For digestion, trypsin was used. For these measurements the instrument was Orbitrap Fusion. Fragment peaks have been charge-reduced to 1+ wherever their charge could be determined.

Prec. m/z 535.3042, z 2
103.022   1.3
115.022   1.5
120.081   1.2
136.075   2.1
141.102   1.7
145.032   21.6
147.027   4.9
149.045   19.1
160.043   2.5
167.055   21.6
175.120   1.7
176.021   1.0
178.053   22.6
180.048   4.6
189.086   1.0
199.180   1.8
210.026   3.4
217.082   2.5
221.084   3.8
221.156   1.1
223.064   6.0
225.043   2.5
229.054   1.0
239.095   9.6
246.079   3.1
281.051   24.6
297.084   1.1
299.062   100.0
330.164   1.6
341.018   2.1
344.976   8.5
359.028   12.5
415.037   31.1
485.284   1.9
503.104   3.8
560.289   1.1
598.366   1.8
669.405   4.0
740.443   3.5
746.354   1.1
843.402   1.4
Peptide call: TDLAAINVPR, strong
Monoisotopic mass: 1068.5928 Da
Bonds covered: 6 of 9
Peak assignments:
175.120 → y1
189.086 → a2
217.082 → b2
330.164 → b3
485.284 → y4
598.366 → y5
669.405 → y6
740.443 → y7